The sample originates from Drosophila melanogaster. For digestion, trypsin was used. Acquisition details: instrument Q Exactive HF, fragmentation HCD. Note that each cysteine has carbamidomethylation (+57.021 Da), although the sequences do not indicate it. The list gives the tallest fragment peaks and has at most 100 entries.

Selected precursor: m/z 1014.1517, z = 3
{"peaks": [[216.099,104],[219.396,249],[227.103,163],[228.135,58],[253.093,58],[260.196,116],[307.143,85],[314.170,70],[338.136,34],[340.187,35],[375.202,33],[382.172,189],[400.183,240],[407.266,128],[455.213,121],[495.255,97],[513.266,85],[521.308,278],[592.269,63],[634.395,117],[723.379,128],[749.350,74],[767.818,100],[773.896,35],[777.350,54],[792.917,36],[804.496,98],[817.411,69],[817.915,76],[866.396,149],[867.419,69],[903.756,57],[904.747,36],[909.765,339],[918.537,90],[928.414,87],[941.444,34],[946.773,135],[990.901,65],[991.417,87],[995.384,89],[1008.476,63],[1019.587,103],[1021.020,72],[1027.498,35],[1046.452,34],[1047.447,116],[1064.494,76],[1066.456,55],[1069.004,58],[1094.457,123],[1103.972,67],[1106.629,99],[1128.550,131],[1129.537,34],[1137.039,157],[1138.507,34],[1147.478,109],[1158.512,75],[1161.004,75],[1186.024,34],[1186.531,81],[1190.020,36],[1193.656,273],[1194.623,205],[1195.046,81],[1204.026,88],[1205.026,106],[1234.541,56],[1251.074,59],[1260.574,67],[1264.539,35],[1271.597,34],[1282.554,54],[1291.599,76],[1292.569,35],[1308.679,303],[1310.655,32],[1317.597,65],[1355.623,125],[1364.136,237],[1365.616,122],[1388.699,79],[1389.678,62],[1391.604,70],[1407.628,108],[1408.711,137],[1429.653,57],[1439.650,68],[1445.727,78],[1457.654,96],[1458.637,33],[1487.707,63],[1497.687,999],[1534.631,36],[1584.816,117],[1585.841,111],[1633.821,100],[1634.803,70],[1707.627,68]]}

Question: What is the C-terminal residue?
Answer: Lysine [K].

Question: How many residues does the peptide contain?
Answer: 27 residues long.

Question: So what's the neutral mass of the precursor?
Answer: The m/z less the proton mass (1.00728), all multiplied by 3, is 3039.433 Da.

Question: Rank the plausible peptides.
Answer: AIEPELDHCNEVSTHDSSTNGLINFIK (secure)

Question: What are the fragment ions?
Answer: y2 260.20, b3 314.17, int IEP 340.19, int INF 375.20, y3 407.27, int PELD 455.21, y4 521.31, int PELDH 592.27, y5 634.40, y13++ 723.38, y14++ 773.90, y7 804.50, y15++ 817.41, y15++ iso1 817.92, y24+++ 909.77, y8 918.54, prec-NH3+++ 1008.48, y9 1019.59, b9-H2O 1047.45, y10 1106.63, y20++ 1137.04, b21++ 1147.48, y21-NH3++ 1186.02, y21-NH3++ iso1 1186.53, y11 1193.66, b22++ 1204.03, y22++ 1251.07, b23++ 1260.57, y12 1308.68, b24++ 1317.60, y24-NH3++ 1355.62, y24++ 1364.14, b12 1407.63, y13 1445.73, y15 1633.82
Probable co-eluting peptide: NTTTIPELTEGQEYEFR, charge 2, m/z 1014.48; its peaks: b2 216.10, y7 928.41, y9 1158.51, y10 1271.60, y12 1497.69